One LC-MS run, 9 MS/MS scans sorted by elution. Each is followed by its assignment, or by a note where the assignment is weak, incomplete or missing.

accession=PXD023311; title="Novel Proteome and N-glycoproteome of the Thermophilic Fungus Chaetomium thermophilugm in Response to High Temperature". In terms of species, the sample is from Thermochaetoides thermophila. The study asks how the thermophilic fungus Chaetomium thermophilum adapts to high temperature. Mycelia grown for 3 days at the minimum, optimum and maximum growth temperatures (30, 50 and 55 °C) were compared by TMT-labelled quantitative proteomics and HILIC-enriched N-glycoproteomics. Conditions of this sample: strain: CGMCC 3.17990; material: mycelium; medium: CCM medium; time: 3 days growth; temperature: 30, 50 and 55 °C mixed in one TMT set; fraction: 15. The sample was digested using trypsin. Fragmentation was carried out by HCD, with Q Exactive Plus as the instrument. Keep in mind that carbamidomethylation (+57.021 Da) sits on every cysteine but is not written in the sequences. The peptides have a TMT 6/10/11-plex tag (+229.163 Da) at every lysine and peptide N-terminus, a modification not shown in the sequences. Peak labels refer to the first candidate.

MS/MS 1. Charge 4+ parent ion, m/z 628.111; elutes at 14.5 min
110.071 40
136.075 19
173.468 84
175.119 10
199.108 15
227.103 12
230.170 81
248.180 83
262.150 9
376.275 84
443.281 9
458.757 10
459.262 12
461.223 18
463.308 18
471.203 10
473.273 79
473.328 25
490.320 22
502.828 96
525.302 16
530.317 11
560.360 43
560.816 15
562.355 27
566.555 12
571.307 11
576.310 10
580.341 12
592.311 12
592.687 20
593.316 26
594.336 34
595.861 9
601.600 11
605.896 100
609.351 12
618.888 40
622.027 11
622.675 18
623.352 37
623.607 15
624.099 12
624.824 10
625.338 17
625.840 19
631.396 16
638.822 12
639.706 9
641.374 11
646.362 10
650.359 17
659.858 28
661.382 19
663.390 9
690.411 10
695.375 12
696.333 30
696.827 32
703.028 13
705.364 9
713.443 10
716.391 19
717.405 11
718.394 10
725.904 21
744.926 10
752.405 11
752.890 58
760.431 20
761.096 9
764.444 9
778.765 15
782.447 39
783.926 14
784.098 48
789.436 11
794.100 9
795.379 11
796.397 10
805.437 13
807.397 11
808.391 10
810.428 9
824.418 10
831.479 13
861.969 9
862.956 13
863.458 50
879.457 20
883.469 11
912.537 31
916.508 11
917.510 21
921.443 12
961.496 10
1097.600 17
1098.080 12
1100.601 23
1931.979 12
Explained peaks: tag ion = 230.170, y1 = 376.275, y2 = 463.308, b4++ = 473.273, y5++ = 502.828, y3 = 560.360, b6++ = 594.336, y7++ = 595.861, p-H2O++++ = 623.352, p-NH3++++ = 623.607, b11+++ = 650.359, b7++ = 659.858, y8++ = 661.382, b8++ = 695.375, y9++ = 725.904, b9++ = 752.890, y10++ = 782.447, y13++ = 961.496
Best candidate: KNEDIEMADSKPSK picked at isotope +1
Probability: 99%
Alternatives: none in contention

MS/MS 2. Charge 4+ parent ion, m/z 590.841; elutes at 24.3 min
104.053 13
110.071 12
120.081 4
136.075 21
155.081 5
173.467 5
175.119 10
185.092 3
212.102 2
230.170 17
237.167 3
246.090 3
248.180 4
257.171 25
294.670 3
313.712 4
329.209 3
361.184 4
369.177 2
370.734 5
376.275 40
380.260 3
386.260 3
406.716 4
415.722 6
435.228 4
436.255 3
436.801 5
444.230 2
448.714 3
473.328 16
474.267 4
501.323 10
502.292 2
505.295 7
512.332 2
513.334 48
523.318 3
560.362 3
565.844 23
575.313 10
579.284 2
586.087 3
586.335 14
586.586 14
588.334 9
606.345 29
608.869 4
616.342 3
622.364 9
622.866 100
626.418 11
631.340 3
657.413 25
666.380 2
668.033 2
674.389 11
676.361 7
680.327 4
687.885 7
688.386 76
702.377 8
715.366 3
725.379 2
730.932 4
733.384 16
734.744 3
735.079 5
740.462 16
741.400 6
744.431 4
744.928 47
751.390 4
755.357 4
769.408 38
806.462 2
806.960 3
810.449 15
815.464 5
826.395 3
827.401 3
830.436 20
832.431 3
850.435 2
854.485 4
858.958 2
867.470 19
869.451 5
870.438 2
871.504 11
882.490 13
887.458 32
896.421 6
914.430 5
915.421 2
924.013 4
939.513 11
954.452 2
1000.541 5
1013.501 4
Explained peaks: imm M = 104.053, imm H = 110.071, tag ion = 230.170, NM internal = 246.090, y2++ = 257.171, y3++ = 313.712, y4++ = 370.734, y1 = 376.275, b3++ = 380.260, y5++ = 436.255, b4++ = 436.801, b5++ = 501.323, y2 = 513.334, b6++ = 565.844, p-H2O++++ = 586.087, p-NH3++++ = 586.335, p-NH3++++ isotope = 586.586, b7++ = 622.866, y3 = 626.418, b8++ = 688.386, y4 = 740.462, b9++ = 744.928, b10++ = 810.449, b11-NH3++ = 858.958, b11++ = 867.470, y5 = 871.504, b12++ = 924.013
Best candidate: KTALEENMLMNLHK picked at isotope +1
Probability: 99%
Alternatives: none in contention

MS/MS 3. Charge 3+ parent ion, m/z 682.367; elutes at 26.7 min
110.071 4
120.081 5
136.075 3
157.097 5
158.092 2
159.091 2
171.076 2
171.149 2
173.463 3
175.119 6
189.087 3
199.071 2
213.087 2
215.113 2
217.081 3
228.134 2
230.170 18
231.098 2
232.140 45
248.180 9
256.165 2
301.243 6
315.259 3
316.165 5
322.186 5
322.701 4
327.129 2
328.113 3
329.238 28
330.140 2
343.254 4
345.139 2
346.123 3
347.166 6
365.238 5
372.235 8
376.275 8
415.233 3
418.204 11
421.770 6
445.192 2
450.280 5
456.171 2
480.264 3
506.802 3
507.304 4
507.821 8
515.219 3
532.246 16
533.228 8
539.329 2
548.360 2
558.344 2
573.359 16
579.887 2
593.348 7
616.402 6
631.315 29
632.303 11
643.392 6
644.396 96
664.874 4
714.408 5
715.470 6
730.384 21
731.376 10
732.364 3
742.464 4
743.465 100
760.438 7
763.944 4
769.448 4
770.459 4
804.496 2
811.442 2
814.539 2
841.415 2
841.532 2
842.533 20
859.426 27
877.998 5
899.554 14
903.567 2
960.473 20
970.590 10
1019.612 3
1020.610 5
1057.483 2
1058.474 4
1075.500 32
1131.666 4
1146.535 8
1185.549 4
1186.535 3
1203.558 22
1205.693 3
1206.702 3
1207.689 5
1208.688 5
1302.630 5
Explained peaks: imm F = 120.081, VG internal = 157.097, y1-NH3 = 158.092, y1 = 175.119, N(+0.98)T-CO internal = 189.087, N(+0.98)T-H2O internal = 199.071, TE-H2O internal = 213.087, y2-NH3 = 215.113, N(+0.98)T internal = 217.081, VGA internal = 228.134, tag ion = 230.170, TE internal = 231.098, y2 = 232.140, VVG internal = 256.165, a1 = 301.243, y6++ = 316.165, N(+0.98)TE-H2O internal = 328.113, b1 = 329.238, y3-NH3 = 330.140, GAN(+0.98)T internal = 345.139, N(+0.98)TE internal = 346.123, y3 = 347.166, PFAV internal = 415.233, y4 = 418.204, N(+0.98)TEV internal = 445.192, y5-NH3 = 515.219, y5 = 532.246, b3 = 573.359, a4 = 616.402, y6 = 631.315, b4 = 644.396, a5 = 715.470, y7 = 730.384, b5 = 743.465, a6 = 814.539, y8-H2O = 841.415, b6 = 842.533, y8 = 859.426, b7 = 899.554, y9 = 960.473, b8 = 970.590, y10-H2O = 1057.483, y10-NH3 = 1058.474, y10 = 1075.500, y11 = 1146.535, y12-H2O = 1185.549, y12-NH3 = 1186.535, y12 = 1203.558, y13 = 1302.630
Best candidate: VPFAVVGAN(+0.98)TEVVNADGR
Probability: 99%
Alternatives: none in contention

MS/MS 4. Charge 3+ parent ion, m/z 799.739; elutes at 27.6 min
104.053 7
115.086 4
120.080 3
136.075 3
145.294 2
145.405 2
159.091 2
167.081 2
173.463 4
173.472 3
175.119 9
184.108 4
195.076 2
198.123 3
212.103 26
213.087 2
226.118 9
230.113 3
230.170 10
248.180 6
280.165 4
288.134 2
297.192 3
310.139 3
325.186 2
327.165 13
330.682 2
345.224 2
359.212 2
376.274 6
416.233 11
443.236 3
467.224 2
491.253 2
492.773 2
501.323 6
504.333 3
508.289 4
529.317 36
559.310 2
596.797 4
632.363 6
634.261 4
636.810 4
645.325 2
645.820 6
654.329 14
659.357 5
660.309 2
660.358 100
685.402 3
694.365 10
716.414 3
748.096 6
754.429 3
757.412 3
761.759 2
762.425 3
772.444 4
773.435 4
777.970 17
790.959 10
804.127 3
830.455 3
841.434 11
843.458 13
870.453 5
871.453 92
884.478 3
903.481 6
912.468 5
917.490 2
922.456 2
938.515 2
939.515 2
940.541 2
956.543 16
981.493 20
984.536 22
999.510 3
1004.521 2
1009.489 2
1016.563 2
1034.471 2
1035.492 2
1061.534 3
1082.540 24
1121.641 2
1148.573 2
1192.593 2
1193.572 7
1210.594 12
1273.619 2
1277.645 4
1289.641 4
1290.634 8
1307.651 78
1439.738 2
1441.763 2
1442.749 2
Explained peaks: imm M = 104.053, tag ion = 230.170, y1 = 376.274, y2 = 504.333, b5 = 685.402, y4 = 716.414, b6-H2O = 754.429, b6 = 772.444, y5 = 773.435, y6 = 830.455, b7 = 903.481, y7 = 917.490, y8 = 1004.521, b8 = 1016.563, y9 = 1061.534, y10 = 1148.573
Best candidate: SSPLASMITMSGSSGGPDQK picked at isotope +1
Probability: 90%
Alternatives: none in contention

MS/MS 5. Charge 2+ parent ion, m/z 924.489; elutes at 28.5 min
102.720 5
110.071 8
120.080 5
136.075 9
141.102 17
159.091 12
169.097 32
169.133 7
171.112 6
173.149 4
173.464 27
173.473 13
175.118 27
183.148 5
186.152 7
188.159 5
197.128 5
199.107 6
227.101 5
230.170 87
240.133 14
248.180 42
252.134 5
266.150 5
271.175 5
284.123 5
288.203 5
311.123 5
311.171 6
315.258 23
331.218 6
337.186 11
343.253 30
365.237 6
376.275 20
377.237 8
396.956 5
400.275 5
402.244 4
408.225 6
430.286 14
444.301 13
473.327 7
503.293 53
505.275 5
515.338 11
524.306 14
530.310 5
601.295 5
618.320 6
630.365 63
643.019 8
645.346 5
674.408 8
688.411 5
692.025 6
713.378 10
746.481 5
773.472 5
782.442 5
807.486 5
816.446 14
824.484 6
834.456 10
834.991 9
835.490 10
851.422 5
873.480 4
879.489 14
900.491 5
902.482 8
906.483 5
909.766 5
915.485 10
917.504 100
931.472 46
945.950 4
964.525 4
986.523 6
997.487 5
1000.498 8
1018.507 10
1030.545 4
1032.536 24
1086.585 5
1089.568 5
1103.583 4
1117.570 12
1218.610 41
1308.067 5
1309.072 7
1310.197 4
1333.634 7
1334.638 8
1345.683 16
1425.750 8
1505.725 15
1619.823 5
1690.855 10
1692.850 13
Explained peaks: imm W = 159.091, y1 = 175.118, tag ion = 230.170, y2-NH3 = 271.175, y2 = 288.203, a1 = 315.258, b1 = 343.253, y3 = 402.244, b2 = 444.301, y4 = 503.293, b3 = 515.338, y5-NH3 = 601.295, y5 = 618.320, b4 = 630.365, b5 = 816.446, p-H2O++ = 915.485, y8 = 917.504, b6 = 931.472, b7-H2O = 1000.498, b7 = 1018.507, y9 = 1032.536, b8 = 1117.570, y10 = 1218.610, y11 = 1333.634, y11 isotope = 1334.638, b10 = 1345.683, y13 = 1505.725
Best candidate: LTADWN(+0.98)SVIDTNLR
Probability: 99%
Alternatives: none in contention

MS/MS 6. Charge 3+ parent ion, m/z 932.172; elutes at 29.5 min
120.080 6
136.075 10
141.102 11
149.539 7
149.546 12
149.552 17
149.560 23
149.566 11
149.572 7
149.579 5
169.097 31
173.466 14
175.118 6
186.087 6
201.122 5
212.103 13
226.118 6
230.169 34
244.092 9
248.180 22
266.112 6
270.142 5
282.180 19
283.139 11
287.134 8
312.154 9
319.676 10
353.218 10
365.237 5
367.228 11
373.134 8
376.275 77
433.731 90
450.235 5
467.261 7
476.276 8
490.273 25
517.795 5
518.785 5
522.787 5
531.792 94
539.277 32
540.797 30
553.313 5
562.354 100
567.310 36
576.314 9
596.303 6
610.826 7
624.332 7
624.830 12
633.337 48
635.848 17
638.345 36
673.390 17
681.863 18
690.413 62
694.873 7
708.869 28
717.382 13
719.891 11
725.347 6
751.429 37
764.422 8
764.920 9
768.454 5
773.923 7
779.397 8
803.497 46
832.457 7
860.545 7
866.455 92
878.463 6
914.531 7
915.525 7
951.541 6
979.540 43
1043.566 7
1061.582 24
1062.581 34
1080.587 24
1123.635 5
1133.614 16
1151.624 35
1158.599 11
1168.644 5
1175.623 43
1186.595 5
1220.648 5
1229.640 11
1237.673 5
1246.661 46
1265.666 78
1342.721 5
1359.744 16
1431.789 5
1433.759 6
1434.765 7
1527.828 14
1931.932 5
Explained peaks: PA-CO internal = 141.102, PA internal = 169.097, AN internal = 186.087, NP internal = 212.103, tag ion = 230.169, NE internal = 244.092, b3++ = 270.142, PAL internal = 282.180, ANP internal = 283.139, TAN internal = 287.134, b4++ = 319.676, PALA internal = 353.218, b1 = 367.228, NEE internal = 373.134, y1 = 376.275, b6++ = 433.731, PALAN internal = 467.261, b7++ = 490.273, b8-H2O++ = 531.792, b3 = 539.277, b8++ = 540.797, y2 = 562.354, b9-H2O++ = 567.310, b9++ = 576.314, PALANE internal = 596.303, b10-H2O++ = 624.332, b10-H2O++ isotope = 624.830, b10++ = 633.337, b4 = 638.345, y3-NH3 = 673.390, b11++ = 681.863, y3 = 690.413, b12-NH3++ = 708.869, b12++ = 717.382, b5 = 751.429, y11++ = 764.422, b13-H2O++ = 764.920, b13++ = 773.923, y4 = 803.497, b6 = 866.455, y5-H2O = 914.531, a7 = 951.541, b7 = 979.540, y6-H2O = 1043.566, y6 = 1061.582, b8-H2O = 1062.581, b8 = 1080.587, a9 = 1123.635, b9-H2O = 1133.614, b9 = 1151.624, y7-NH3 = 1158.599, y7 = 1175.623, y8-NH3 = 1229.640, a10 = 1237.673, y8 = 1246.661, b10 = 1265.666, y9-NH3 = 1342.721, y9 = 1359.744, b12 = 1433.759, b12 isotope = 1434.765, y11 = 1527.828
Best candidate: HGDVLDLTANPALANEELQWK picked at isotope +2
Probability: 99%
Alternatives: none in contention

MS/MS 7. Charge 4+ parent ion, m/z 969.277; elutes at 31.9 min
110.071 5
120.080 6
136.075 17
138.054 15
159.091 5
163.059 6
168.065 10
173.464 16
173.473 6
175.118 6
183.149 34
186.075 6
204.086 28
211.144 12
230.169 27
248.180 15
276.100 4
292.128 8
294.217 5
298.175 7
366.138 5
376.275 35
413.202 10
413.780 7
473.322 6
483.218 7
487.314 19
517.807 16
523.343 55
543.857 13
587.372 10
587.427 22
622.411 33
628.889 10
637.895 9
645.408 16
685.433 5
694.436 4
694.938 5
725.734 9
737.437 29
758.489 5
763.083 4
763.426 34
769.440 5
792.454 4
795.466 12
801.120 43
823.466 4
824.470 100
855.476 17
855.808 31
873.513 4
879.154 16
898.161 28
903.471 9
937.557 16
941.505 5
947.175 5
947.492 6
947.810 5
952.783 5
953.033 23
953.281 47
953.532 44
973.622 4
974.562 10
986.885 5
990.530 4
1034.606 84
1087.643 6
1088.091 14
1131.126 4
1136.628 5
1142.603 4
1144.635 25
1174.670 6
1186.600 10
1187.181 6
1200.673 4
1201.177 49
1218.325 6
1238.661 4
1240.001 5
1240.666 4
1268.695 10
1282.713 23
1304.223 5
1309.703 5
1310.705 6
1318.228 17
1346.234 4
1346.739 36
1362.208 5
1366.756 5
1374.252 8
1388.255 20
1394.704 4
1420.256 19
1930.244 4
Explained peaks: imm F = 120.080, imm Y = 136.075, PI-CO internal = 183.149, PI internal = 211.144, tag ion = 230.169, AGM(+15.99) internal = 276.100, YAG internal = 292.128, b1++ = 294.217, PIS internal = 298.175, y1 = 376.275, PISD internal = 413.202, b4++ = 413.780, b5++ = 487.314, y7++ = 517.807, y2 = 523.343, b6++ = 543.857, b7++ = 587.372, b1 = 587.427, y3 = 622.411, b8-H2O++ = 628.889, b8++ = 637.895, b9-H2O++ = 685.433, b9++ = 694.436, b9++ isotope = 694.938, b16+++ = 725.734, y4 = 737.437, b17+++ = 763.426, b11++ = 795.466, b18+++ = 801.120, y5 = 824.470, b19+++ = 855.476, b19+++ isotope = 855.808, b20+++ = 879.154, b21+++ = 898.161, y6 = 937.557, b22+++ = 947.175, p-CH4SO++++ = 953.033, p-CH4SO++++ isotope = 953.281, p-CH4SO++++ 2nd isotope = 953.532, b5 = 973.622, y7 = 1034.606, b16++ = 1088.091, y18++ = 1142.603, b17++ = 1144.635, y9-CH4SO = 1174.670, b18++ = 1201.177, y9 = 1238.661, b19++ = 1282.713, y10 = 1309.703, y10 isotope = 1310.705, b20++ = 1318.228, b21++ = 1346.739, b22++ = 1420.256
Best candidate: KPAAFISTISDDRGQELLYAGM(+15.99)PISDVFK picked at isotope +1
Probability: 99%
Alternatives: none in contention

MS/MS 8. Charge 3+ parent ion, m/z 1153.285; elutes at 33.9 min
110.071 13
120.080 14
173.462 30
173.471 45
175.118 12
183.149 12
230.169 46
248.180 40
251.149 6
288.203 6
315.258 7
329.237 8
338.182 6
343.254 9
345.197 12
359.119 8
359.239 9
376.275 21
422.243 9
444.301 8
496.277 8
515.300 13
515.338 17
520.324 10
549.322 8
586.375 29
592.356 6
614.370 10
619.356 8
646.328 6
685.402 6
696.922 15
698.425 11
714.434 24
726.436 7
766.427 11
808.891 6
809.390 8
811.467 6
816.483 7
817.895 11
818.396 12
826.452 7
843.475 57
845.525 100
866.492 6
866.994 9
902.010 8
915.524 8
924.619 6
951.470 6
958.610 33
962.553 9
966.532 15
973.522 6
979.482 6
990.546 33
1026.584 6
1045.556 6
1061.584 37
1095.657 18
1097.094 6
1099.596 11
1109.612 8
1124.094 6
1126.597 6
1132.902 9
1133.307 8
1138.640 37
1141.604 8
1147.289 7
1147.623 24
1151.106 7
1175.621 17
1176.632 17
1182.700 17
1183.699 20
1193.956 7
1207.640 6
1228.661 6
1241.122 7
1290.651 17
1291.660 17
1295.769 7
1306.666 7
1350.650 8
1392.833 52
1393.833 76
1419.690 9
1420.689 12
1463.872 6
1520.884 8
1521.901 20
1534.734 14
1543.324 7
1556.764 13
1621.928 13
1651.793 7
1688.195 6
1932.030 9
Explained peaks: imm H = 110.071, imm F = 120.080, y1 = 175.118, tag ion = 230.169, HL internal = 251.149, y2 = 288.203, a1 = 315.258, LSH internal = 338.182, b1 = 343.254, NDE internal = 359.119, y3 = 359.239, b2 = 444.301, b3 = 515.338, b4 = 586.375, y12++ = 696.922, b5 = 714.434, y15++ = 811.467, b6-NH3 = 826.452, b6 = 843.475, y7 = 845.525, y8 = 958.610, a7 = 962.553, b7-NH3 = 973.522, b7 = 990.546, b8 = 1061.584, y9 = 1095.657, a9 = 1147.623, b9 = 1175.621, b9 isotope = 1176.632, y10 = 1182.700, y10 isotope = 1183.699, b10 = 1290.651, b10 isotope = 1291.660, y11 = 1295.769, y12 = 1392.833, y12 isotope = 1393.833, b11 = 1419.690, b11 isotope = 1420.689, y13 = 1463.872, y14 = 1520.884, y15 = 1621.928
Best candidate: LTAAQEFANDENTSLTGAPLSHLPIYLALR picked at isotope +2
Probability: 90%
Alternatives: LTAAQEFANDEN(+0.98)TSLTGAPLSHLPIYLALR picked at isotope +1 10%
The extra dalton could be deamidation or an isotope peak.

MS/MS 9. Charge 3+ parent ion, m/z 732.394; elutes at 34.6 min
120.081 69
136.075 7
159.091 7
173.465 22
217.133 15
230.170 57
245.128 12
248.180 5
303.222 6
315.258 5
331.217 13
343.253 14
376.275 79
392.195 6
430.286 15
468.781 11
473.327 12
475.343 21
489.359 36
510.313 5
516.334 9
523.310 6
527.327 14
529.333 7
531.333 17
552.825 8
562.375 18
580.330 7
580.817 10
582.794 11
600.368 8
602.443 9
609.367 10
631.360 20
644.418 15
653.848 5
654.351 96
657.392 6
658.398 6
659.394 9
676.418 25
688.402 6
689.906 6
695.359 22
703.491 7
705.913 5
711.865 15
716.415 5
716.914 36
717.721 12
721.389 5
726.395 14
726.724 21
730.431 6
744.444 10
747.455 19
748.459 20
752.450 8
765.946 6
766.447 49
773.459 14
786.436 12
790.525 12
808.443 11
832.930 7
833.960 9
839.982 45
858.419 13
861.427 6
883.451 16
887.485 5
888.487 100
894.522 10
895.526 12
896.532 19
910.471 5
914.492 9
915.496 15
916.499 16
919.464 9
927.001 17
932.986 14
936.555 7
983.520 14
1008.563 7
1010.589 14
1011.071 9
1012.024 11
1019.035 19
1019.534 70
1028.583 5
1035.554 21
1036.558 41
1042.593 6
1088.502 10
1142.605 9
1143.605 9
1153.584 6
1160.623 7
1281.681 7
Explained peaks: nothing assigned
Best candidate: unknown